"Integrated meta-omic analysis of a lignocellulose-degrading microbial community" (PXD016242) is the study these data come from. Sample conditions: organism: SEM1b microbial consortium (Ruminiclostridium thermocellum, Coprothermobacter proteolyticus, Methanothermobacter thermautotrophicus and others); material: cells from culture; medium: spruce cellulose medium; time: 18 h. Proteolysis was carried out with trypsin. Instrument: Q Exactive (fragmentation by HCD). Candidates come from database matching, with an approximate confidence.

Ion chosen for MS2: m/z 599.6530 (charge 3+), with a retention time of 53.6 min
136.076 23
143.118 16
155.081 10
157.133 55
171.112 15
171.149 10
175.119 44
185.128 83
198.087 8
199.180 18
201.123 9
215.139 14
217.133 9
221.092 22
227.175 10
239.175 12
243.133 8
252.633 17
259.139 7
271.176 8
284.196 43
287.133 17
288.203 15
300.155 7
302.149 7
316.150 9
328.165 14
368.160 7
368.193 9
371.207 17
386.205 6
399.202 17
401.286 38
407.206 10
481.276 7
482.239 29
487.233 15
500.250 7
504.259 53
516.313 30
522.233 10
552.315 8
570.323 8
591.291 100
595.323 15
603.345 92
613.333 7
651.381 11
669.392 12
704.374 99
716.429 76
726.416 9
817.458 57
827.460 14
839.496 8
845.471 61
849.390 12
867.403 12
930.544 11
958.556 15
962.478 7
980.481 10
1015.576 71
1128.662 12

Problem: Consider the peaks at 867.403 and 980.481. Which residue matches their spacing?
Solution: For a gap of 113.078, the match is leucine or isoleucine (L/I), with residue mass 113.084.

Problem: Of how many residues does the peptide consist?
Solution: 16 residues long.

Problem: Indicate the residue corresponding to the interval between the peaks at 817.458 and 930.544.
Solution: A residue mass of 113.084, that of leucine or isoleucine (L/I), matches the observed gap of 113.086.

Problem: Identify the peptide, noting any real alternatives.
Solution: YGFPGPFTILISPTMR
Conf.: 99%
Other possibilities: none close

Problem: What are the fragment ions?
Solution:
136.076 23 imm Y
143.118 16 unassigned
155.081 10 unassigned
157.133 55 unassigned
171.112 15 unassigned
171.149 10 unassigned
175.119 44 y1
185.128 83 unassigned
198.087 8 unassigned
199.180 18 unassigned
201.123 9 unassigned
215.139 14 unassigned
217.133 9 unassigned
221.092 22 b2
227.175 10 unassigned
239.175 12 unassigned
243.133 8 unassigned
252.633 17 y4^2
259.139 7 unassigned
271.176 8 unassigned
284.196 43 unassigned
287.133 17 unassigned
288.203 15 unassigned
300.155 7 unassigned
302.149 7 internal GFP
316.150 9 unassigned
328.165 14 unassigned
368.160 7 b3
368.193 9 unassigned
371.207 17 unassigned
386.205 6 unassigned
399.202 17 internal FPGP
401.286 38 unassigned
407.206 10 y3
481.276 7 unassigned
482.239 29 unassigned
487.233 15 y4-NH3
500.250 7 internal PGPFT
504.259 53 y4
516.313 30 unassigned
522.233 10 b5
552.315 8 unassigned
570.323 8 unassigned
591.291 100 y5
595.323 15 unassigned
603.345 92 unassigned
613.333 7 internal PGPFTI
651.381 11 unassigned
669.392 12 unassigned
704.374 99 y6
716.429 76 unassigned
726.416 9 unassigned
817.458 57 y7
827.460 14 unassigned
839.496 8 unassigned
845.471 61 unassigned
849.390 12 b8-H2O
867.403 12 b8
930.544 11 y8
958.556 15 unassigned
962.478 7 b9-H2O
980.481 10 b9
1015.576 71 unassigned
1128.662 12 unassigned
Apparently also in the isolation window: ALVVGTGAIGLELSDILR (3+, m/z 599.69): 185.128 b2, 284.196 b3, 288.203 y2, 401.286 y3, 516.313 y4, 603.345 y5, 669.392 b8, 716.429 y6, 839.496 b10, 845.471 y7, 958.556 y8, 1015.576 y9, 1128.662 y10